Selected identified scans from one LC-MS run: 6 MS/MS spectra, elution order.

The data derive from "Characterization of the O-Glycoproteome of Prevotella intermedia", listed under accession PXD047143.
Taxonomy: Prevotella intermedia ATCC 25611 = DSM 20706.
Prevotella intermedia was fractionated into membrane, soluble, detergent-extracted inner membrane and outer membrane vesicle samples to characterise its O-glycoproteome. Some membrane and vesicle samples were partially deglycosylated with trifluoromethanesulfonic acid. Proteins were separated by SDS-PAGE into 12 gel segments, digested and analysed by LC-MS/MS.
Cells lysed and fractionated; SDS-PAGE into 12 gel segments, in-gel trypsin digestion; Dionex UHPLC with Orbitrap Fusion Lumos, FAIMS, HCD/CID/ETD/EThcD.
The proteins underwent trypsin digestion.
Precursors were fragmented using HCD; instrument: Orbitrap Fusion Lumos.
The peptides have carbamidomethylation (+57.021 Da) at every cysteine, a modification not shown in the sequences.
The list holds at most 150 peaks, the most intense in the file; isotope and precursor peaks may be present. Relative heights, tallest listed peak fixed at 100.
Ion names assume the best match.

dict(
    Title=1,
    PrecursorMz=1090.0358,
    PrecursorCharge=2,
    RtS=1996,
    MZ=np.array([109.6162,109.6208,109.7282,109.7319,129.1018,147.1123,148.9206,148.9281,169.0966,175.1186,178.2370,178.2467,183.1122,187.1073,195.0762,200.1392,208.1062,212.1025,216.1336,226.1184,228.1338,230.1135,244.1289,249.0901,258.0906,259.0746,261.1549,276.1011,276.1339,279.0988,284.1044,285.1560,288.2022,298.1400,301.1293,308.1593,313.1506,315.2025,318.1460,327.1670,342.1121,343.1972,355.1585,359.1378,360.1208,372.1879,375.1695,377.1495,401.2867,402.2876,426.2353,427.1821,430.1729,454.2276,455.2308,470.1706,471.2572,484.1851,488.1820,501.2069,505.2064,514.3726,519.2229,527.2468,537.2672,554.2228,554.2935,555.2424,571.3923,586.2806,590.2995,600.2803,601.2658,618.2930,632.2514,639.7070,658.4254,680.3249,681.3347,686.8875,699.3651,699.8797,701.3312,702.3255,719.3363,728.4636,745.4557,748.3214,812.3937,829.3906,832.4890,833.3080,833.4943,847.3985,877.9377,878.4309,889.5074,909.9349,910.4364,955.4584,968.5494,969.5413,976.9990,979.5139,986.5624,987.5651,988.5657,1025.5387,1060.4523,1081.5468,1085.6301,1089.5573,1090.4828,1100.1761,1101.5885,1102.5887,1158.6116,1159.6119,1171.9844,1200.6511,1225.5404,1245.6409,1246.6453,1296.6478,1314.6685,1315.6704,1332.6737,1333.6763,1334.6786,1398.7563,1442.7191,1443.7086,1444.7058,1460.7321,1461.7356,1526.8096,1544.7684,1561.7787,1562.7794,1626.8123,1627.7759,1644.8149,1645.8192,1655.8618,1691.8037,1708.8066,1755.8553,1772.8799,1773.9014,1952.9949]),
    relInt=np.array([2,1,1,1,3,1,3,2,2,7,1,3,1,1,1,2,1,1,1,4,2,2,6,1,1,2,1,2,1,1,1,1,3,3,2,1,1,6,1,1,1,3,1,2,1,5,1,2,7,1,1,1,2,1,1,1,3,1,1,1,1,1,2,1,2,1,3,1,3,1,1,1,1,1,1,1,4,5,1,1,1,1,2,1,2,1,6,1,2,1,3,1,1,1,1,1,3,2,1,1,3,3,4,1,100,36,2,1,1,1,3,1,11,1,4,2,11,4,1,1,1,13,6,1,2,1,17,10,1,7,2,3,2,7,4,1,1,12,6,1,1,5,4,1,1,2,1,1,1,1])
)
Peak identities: 175.1186 = y1; 288.2022 = y2; 401.2867 = y3; 514.3726 = y4; 571.3923 = y5; 658.4254 = y6; 745.4557 = y7; 832.4890 = y8; 889.5074 = y9; 986.5624 = y10; 1101.5885 = y11; 1158.6116 = y12; 1245.6409 = y13; 1332.6737 = y14; 1460.7321 = y15; 1561.7787 = y16; 1708.8066 = y17; 187.1073 = b2; 244.1289 = b3; 343.1972 = b4; 471.2572 = b5; 618.2930 = b6; 719.3363 = b7; 847.3985 = b8; 968.5494 = y10-H2O; 969.5413 = y10-NH3; 1314.6685 = y14-H2O; 1442.7191 = y15-H2O; 1443.7086 = y15-NH3; 1644.8149 = y17-CH4SO; 1772.8799 = y18-CH4SO; 909.9349 = y18-H2O 2+; 169.0966 = b2-H2O; 226.1184 = b3-H2O; 454.2276 = b5-NH3; 554.2935 = b6-CH4SO; 600.2803 = b6-H2O; 601.2658 = b6-NH3; 701.3312 = b7-H2O; 829.3906 = b8-H2O; 216.1336 = a3; 315.2025 = a4; 590.2995 = a6; 200.1392 = int VQ-CO; 212.1025 = int TQ-H2O; 228.1338 = int VQ; 230.1135 = int TQ; 249.0901 = int M[Oxidation]T; 276.1011 = int QM[Oxidation]; 285.1560 = int GVQ; 359.1378 = int QM[Oxidation]T-H2O; 372.1879 = int SGVQ; 375.1695 = int VQM[Oxidation]; 377.1495 = int QM[Oxidation]T; 505.2064 = int QM[Oxidation]TQ; 402.2876 = y3 iso1; 833.4943 = y8 iso1; 910.4364 = y18-H2O 2+ iso1; 987.5651 = y10 iso1; 988.5657 = y10 iso2; 1102.5887 = y11 iso1; 1159.6119 = y12 iso1; 1246.6453 = y13 iso1; 1315.6704 = y14-H2O iso1; 1333.6763 = y14 iso1; 1334.6786 = y14 iso2; 1444.7058 = y15-NH3 iso1; 1461.7356 = y15 iso1; 1562.7794 = y16 iso1; 1645.8192 = y17-CH4SO iso1
Likeliest peptide: VSGVQM[Oxidation]TQSSGDPGSSSGILIR
Posterior probability: 99%

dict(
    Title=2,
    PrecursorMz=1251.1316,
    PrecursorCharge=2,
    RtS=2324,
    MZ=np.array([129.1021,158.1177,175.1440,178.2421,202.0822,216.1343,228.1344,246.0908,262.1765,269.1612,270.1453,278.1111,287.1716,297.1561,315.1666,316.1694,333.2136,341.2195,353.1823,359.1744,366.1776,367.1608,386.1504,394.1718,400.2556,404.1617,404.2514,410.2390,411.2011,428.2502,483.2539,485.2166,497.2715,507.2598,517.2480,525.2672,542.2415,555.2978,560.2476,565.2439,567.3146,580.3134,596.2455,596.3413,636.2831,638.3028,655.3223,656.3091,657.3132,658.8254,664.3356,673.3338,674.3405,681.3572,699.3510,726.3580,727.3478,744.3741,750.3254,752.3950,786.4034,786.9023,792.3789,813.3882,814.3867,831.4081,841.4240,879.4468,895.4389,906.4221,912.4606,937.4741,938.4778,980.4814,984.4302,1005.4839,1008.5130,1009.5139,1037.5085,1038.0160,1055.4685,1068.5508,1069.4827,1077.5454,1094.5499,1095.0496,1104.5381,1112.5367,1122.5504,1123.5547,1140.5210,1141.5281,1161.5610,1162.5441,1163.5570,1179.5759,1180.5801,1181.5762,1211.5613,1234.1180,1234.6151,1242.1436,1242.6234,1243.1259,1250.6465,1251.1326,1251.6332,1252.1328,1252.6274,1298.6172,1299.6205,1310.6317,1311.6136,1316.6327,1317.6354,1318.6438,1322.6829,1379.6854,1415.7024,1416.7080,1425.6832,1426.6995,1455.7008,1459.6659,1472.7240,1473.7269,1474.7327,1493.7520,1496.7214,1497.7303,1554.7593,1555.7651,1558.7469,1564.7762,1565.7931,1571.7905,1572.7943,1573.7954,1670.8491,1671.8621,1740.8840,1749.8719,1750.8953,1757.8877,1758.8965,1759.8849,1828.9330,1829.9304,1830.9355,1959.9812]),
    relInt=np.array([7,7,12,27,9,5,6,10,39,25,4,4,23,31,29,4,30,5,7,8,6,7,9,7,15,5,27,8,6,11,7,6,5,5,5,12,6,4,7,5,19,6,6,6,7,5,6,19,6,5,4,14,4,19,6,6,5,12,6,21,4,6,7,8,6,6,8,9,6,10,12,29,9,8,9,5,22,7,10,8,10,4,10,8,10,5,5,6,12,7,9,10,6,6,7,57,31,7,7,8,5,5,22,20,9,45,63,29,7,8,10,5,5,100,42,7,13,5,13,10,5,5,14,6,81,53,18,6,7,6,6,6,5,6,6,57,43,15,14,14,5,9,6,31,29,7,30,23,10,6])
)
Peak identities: 1008.5130 = y10; 1122.5504 = y11; 1179.5759 = y12; 1316.6327 = y13; 658.8254 = y13 2+; 1415.7024 = y14; 1472.7240 = y15; 1571.7905 = y16; 786.4034 = y16 2+; 1670.8491 = y17; 1757.8877 = y18; 879.4468 = y18 2+; 1828.9330 = y19; 1959.9812 = y20; 980.4814 = y20 2+; 1037.5085 = y21 2+; 202.0822 = b3; 315.1666 = b4; 428.2502 = b5; 673.3338 = b7; 744.3741 = b8; 831.4081 = b9; 1322.6829 = b14; 1493.7520 = b16; 129.1021 = y1-H2O; 216.1343 = y2-H2O; 287.1716 = y3-H2O; 1104.5381 = y11-H2O; 1161.5610 = y12-H2O; 1162.5441 = y12-NH3; 1298.6172 = y13-H2O; 1299.6205 = y13-NH3; 699.3510 = y14-H2O 2+; 1455.7008 = y15-NH3; 1554.7593 = y16-NH3; 1740.8840 = y18-NH3; 297.1561 = b4-H2O; 410.2390 = b5-H2O; 525.2672 = b6-NH3; 655.3223 = b7-H2O; 656.3091 = b7-NH3; 726.3580 = b8-H2O; 727.3478 = b8-NH3; 813.3882 = b9-H2O; 912.4606 = b10-H2O; 1068.5508 = b12-H2O; 681.3572 = b15-H2O 2+; 400.2556 = a5; 1242.1436 = prec-H2O 2+; 1242.6234 = prec-NH3 2+; 1251.1326 = prec 2+; 228.1344 = int IN; 246.0908 = int NM; 278.1111 = int NY; 341.2195 = int IIN; 359.1744 = int INM; 404.1617 = int NMAS; 316.1694 = b4 iso1; 657.3132 = b7-NH3 iso1; 674.3405 = b7 iso1; 786.9023 = y16 2+ iso1; 814.3867 = b9-H2O iso1; 1009.5139 = y10 iso1; 1038.0160 = y21 2+ iso1; 1123.5547 = y11 iso1; 1163.5570 = y12-NH3 iso1; 1180.5801 = y12 iso1; 1181.5762 = y12 iso2; 1243.1259 = prec-NH3 2+ iso1; 1251.6332 = prec 2+ iso1; 1252.1328 = prec 2+ iso2; 1252.6274 = prec 2+ iso3; 1317.6354 = y13 iso1; 1318.6438 = y13 iso2; 1416.7080 = y14 iso1; 1473.7269 = y15 iso1; 1474.7327 = y15 iso2; 1555.7651 = y16-NH3 iso1; 1572.7943 = y16 iso1; 1573.7954 = y16 iso2; 1671.8621 = y17 iso1; 1758.8965 = y18 iso1; 1759.8849 = y18 iso2; 1829.9304 = y19 iso1; 1830.9355 = y19 iso2
Likeliest peptide: GGSIINMASVVGVHGNVGQANYAASK
Posterior probability: 99%

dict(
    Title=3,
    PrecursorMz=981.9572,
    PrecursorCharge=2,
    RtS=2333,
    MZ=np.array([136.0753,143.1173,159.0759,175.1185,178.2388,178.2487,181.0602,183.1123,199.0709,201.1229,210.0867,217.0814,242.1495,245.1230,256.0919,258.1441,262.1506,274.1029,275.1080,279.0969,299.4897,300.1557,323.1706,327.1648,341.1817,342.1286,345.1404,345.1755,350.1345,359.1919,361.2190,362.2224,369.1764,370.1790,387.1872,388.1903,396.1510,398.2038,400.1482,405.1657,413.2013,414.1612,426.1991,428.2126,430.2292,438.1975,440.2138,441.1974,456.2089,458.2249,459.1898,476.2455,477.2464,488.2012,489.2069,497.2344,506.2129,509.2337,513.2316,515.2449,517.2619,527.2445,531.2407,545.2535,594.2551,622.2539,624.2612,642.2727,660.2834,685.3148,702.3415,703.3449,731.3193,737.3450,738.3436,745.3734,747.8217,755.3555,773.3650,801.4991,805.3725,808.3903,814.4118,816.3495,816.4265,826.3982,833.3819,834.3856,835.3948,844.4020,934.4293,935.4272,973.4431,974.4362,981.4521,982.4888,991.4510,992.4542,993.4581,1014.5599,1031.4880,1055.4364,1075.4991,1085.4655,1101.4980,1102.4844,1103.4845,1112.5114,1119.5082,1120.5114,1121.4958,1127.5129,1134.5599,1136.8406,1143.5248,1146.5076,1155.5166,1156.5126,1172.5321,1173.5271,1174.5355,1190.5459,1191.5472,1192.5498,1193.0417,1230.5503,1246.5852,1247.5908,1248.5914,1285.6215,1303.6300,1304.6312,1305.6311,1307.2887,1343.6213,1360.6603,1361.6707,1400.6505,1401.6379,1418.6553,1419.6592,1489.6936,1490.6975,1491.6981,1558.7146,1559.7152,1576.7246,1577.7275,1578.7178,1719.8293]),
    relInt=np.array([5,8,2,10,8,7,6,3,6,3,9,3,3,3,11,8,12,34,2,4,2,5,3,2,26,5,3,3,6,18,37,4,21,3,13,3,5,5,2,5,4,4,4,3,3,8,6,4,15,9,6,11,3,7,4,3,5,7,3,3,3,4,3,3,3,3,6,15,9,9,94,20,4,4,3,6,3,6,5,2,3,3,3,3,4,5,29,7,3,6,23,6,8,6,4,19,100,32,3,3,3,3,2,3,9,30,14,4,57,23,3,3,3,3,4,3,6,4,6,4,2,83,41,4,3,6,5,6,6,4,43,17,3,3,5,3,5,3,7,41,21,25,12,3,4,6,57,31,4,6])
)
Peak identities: 175.1185 = y1; 262.1506 = y2; 361.2190 = y3; 476.2455 = y4; 702.3415 = y6; 833.3819 = y7; 934.4293 = y8; 991.4510 = y9; 1119.5082 = y10; 1190.5459 = y11; 1303.6300 = y12; 1418.6553 = y13; 1489.6936 = y14; 1576.7246 = y15; 217.0814 = b2; 274.1029 = b3; 387.1872 = b4; 545.2535 = b6; 660.2834 = b7; 773.3650 = b8; 844.4020 = b9; 245.1230 = y2-NH3; 685.3148 = y6-NH3; 816.3495 = y7-NH3; 1101.4980 = y10-H2O; 1102.4844 = y10-NH3; 1172.5321 = y11-H2O; 1285.6215 = y12-H2O; 1400.6505 = y13-H2O; 1401.6379 = y13-NH3; 1558.7146 = y15-H2O; 199.0709 = b2-H2O; 256.0919 = b3-H2O; 369.1764 = b4-H2O; 456.2089 = b5-H2O; 527.2445 = b6-H2O; 642.2727 = b7-H2O; 755.3555 = b8-H2O; 826.3982 = b9-H2O; 1112.5114 = b12-H2O; 359.1919 = a4; 517.2619 = a6; 745.3734 = a8; 973.4431 = prec-NH3 2+; 159.0759 = int SA; 183.1123 = int IS-H2O; 201.1229 = int IS; 258.1441 = int SGI; 300.1557 = int ADL; 342.1286 = int PED; 345.1755 = int SGIS; 428.2126 = int DLAQ; 441.1974 = int PEDV; 459.1898 = int TMPE; 275.1080 = b3 iso1; 362.2224 = y3 iso1; 370.1790 = b4-H2O iso1; 388.1903 = b4 iso1; 477.2464 = y4 iso1; 703.3449 = y6 iso1; 834.3856 = y7 iso1; 835.3948 = y7 iso2; 935.4272 = y8 iso1; 992.4542 = y9 iso1; 993.4581 = y9 iso2; 1103.4845 = y10-NH3 iso1; 1120.5114 = y10 iso1; 1173.5271 = y11-H2O iso1; 1174.5355 = y11-H2O iso2; 1191.5472 = y11 iso1; 1192.5498 = y11 iso2; 1304.6312 = y12 iso1; 1305.6311 = y12 iso2; 1419.6592 = y13 iso1; 1490.6975 = y14 iso1; 1491.6981 = y14 iso2; 1559.7152 = y15-H2O iso1; 1577.7275 = y15 iso1; 1578.7178 = y15 iso2
Likeliest peptide: ESGISADLAQGTMPEDVSR
Posterior probability: 99%

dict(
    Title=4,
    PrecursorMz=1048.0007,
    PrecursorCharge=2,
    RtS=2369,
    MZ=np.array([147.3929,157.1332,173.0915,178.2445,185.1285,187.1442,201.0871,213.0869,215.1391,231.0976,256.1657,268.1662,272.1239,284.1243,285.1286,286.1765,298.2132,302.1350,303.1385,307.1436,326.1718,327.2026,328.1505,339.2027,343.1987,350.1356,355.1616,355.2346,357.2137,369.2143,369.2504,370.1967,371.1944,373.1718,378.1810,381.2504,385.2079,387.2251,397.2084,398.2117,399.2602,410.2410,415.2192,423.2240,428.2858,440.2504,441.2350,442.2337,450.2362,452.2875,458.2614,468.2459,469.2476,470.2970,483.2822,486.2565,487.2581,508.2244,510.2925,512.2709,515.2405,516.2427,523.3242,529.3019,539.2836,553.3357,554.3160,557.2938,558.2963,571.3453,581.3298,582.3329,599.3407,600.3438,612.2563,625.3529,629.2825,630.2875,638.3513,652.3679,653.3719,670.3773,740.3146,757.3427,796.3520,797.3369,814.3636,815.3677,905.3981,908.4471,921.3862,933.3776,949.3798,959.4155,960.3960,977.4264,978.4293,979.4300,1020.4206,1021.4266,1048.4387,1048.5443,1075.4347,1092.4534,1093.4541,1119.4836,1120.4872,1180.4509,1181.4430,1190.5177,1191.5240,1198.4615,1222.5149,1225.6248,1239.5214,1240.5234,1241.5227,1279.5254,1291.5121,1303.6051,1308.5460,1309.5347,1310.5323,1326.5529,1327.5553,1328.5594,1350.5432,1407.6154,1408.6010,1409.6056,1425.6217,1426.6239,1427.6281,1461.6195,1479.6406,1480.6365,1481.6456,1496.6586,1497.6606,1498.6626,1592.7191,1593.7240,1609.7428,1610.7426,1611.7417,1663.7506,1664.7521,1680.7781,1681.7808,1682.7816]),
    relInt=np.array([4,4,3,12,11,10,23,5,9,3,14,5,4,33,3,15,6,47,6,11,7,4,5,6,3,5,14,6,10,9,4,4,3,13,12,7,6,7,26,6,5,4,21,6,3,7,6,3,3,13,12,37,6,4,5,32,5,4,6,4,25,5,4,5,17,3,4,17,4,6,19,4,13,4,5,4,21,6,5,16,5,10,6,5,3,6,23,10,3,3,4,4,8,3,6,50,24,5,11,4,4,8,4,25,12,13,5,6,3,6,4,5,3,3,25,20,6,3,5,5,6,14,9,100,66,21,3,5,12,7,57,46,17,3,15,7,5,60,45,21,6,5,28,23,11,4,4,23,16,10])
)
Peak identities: 307.1436 = y2; 378.1810 = y3; 515.2405 = y4; 629.2825 = y5; 757.3427 = y6; 814.3636 = y7; 977.4264 = y8; 1092.4534 = y9; 1239.5214 = y10; 1326.5529 = y11; 1425.6217 = y12; 1496.6586 = y13; 1609.7428 = y14; 1680.7781 = y15; 201.0871 = b2; 302.1350 = b3; 415.2192 = b4; 486.2565 = b5; 599.3407 = b6; 670.3773 = b7; 612.2563 = y5-NH3; 740.3146 = y6-NH3; 797.3369 = y7-NH3; 960.3960 = y8-NH3; 1075.4347 = y9-NH3; 1308.5460 = y11-H2O; 1309.5347 = y11-NH3; 1407.6154 = y12-H2O; 1408.6010 = y12-NH3; 1479.6406 = y13-NH3; 1592.7191 = y14-NH3; 1663.7506 = y15-NH3; 284.1243 = b3-H2O; 397.2084 = b4-H2O; 468.2459 = b5-H2O; 581.3298 = b6-H2O; 652.3679 = b7-H2O; 173.0915 = a2; 387.2251 = a4; 458.2614 = a5; 571.3453 = a6; 157.1332 = int IA-CO; 185.1285 = int IA; 187.1442 = int TI-CO; 213.0869 = int ET-H2O; 215.1391 = int TI; 231.0976 = int ET; 256.1657 = int ALA; 268.1662 = int TIA-H2O; 286.1765 = int TIA; 298.2132 = int IAL; 350.1356 = int SFD; 355.2346 = int ALAV; 369.2504 = int IALA; 399.2602 = int TIAL; 285.1286 = b3-H2O iso1; 303.1385 = b3 iso1; 398.2117 = b4-H2O iso1; 469.2476 = b5-H2O iso1; 487.2581 = b5 iso1; 516.2427 = y4 iso1; 582.3329 = b6-H2O iso1; 600.3438 = b6 iso1; 630.2875 = y5 iso1; 653.3719 = b7-H2O iso1; 815.3677 = y7 iso1; 978.4293 = y8 iso1; 979.4300 = y8 iso2; 1093.4541 = y9 iso1; 1240.5234 = y10 iso1; 1241.5227 = y10 iso2; 1310.5323 = y11-NH3 iso1; 1327.5553 = y11 iso1; 1328.5594 = y11 iso2; 1409.6056 = y12-NH3 iso1; 1426.6239 = y12 iso1; 1427.6281 = y12 iso2; 1480.6365 = y13-NH3 iso1; 1481.6456 = y13-NH3 iso2; 1497.6606 = y13 iso1; 1498.6626 = y13 iso2; 1593.7240 = y14-NH3 iso1; 1610.7426 = y14 iso1; 1611.7417 = y14 iso2; 1664.7521 = y15-NH3 iso1; 1681.7808 = y15 iso1; 1682.7816 = y15 iso2
Likeliest peptide: AETIALAVSFDYGQNHACK
Posterior probability: 99%

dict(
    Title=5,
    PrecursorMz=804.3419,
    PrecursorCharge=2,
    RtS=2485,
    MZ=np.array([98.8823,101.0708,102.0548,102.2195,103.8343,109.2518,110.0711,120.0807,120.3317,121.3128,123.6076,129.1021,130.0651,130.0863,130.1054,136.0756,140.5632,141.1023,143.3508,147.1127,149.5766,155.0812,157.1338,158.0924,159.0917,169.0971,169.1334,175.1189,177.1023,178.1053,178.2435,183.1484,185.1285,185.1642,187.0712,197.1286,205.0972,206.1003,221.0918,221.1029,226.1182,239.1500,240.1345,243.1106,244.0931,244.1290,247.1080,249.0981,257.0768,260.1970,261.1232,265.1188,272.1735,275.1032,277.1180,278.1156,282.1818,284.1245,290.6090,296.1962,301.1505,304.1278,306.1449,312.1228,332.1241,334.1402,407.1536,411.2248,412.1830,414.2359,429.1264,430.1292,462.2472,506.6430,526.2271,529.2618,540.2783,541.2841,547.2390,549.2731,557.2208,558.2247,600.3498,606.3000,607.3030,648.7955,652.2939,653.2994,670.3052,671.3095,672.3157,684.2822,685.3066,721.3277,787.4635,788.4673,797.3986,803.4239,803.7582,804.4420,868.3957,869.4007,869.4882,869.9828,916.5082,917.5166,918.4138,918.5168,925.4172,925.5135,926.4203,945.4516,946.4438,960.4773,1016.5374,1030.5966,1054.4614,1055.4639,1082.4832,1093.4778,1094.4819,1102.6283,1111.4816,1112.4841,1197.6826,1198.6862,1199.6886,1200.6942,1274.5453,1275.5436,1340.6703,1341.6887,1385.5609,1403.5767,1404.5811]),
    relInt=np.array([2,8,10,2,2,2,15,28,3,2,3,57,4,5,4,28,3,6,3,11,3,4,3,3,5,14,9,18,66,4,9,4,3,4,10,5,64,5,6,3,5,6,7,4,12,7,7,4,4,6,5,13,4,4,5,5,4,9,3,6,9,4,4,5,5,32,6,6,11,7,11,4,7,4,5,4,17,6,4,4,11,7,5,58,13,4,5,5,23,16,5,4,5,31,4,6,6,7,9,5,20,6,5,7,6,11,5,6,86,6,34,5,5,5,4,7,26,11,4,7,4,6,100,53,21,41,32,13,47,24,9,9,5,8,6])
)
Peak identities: 175.1189 = y1; 462.2472 = y3; 549.2731 = y4; 606.3000 = y5; 721.3277 = y6; 868.3957 = y7; 925.4172 = y8; 1054.4614 = y9; 1111.4816 = y10; 1274.5453 = y11; 1403.5767 = y12; 205.0972 = b2; 334.1402 = b3; 158.0924 = y1-NH3; 1093.4778 = y10-H2O; 547.2390 = y10-H2O 2+; 177.1023 = a2; 306.1449 = a3; 187.0712 = int GE; 221.0918 = int YG; 244.0931 = int GEG; 277.1180 = int FE; 407.1536 = int YGEG; 102.0548 = Imm-E; 120.0807 = Imm-F; 136.0756 = Imm-Y; 159.0917 = Imm-W; 178.1053 = a2 iso1; 206.1003 = b2 iso1; 607.3030 = y5 iso1; 869.4007 = y7 iso1; 926.4203 = y8 iso1; 1055.4639 = y9 iso1; 1094.4819 = y10-H2O iso1; 1112.4841 = y10 iso1; 1275.5436 = y11 iso1; 1404.5811 = y12 iso1
Likeliest peptide: GFEYGEGFDGSTWR
Posterior probability: 99%

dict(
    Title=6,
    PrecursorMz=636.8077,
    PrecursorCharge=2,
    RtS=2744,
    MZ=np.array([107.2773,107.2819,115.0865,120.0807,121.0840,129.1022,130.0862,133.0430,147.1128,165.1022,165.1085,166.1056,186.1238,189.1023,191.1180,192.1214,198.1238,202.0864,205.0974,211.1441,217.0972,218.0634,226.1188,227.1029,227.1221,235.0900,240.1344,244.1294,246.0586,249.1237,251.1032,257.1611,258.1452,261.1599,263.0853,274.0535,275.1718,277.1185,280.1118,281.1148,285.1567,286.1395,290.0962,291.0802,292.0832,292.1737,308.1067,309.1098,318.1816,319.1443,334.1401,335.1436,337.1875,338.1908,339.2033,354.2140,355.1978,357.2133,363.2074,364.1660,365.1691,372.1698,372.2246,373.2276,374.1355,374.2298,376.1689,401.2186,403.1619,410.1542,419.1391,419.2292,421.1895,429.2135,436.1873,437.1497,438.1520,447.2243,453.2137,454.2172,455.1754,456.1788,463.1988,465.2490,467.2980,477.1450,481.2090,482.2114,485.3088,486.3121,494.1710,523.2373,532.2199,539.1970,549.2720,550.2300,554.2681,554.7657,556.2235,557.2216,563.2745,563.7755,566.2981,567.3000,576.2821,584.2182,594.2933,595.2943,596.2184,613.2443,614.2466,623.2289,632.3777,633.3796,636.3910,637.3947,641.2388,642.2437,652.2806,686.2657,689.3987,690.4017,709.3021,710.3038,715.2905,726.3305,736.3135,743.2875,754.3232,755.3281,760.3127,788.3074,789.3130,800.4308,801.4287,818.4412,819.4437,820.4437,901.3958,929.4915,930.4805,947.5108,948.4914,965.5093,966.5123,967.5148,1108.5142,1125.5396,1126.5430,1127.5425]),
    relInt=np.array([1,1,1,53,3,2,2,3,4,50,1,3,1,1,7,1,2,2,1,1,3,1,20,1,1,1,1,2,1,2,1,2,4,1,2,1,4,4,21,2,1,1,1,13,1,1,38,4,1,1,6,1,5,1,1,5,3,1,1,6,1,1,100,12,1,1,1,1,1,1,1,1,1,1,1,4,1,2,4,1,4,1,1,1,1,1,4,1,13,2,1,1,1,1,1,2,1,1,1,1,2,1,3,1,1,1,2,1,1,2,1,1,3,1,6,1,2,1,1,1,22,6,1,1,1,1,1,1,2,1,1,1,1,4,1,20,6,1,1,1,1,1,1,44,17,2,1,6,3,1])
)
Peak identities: 147.1128 = y1; 275.1718 = y2; 372.2246 = y3; 485.3088 = y4; 632.3777 = y5; 689.3987 = y6; 818.4412 = y7; 965.5093 = y8; 1125.5396 = y9; 563.2745 = y9 2+; 308.1067 = b2; 455.1754 = b3; 584.2182 = b4; 641.2388 = b5; 788.3074 = b6; 901.3958 = b7; 129.1022 = y1-H2O; 130.0862 = y1-NH3; 257.1611 = y2-H2O; 258.1452 = y2-NH3; 354.2140 = y3-H2O; 355.1978 = y3-NH3; 467.2980 = y4-H2O; 800.4308 = y7-H2O; 948.4914 = y8-NH3; 554.2681 = y9-H2O 2+; 290.0962 = b2-H2O; 623.2289 = b5-H2O; 280.1118 = a2; 556.2235 = a4; 613.2443 = a5; 760.3127 = a6; 198.1238 = int PQ-CO; 205.0974 = int GF; 211.1441 = int LP; 226.1188 = int PQ; 249.1237 = int FE-CO; 261.1599 = int FL; 277.1185 = int FE; 318.1816 = int GFL; 334.1401 = int FEG; 339.2033 = int LPQ; 419.1391 = int CFE-H2O; 437.1497 = int CFE; 447.2243 = int EGFL; 481.2090 = int FEGF; 494.1710 = int CFEG; 120.0807 = Imm-F; 133.0430 = Imm-C(cam); 121.0840 = Imm-F iso1; 227.1221 = int PQ iso1; 281.1148 = a2 iso1; 309.1098 = b2 iso1; 335.1436 = int FEG iso1; 373.2276 = y3 iso1; 374.2298 = y3 iso2; 438.1520 = int CFE iso1; 456.1788 = b3 iso1; 482.2114 = int FEGF iso1; 486.3121 = y4 iso1; 554.7657 = y9-H2O 2+ iso1; 563.7755 = y9 2+ iso1; 614.2466 = a5 iso1; 633.3796 = y5 iso1; 642.2437 = b5 iso1; 690.4017 = y6 iso1; 789.3130 = b6 iso1; 801.4287 = y7-H2O iso1; 819.4437 = y7 iso1; 820.4437 = y7 iso2; 966.5123 = y8 iso1; 967.5148 = y8 iso2; 1126.5430 = y9 iso1; 1127.5425 = y9 iso2
Likeliest peptide: FCFEGFLPQK
Posterior probability: 99%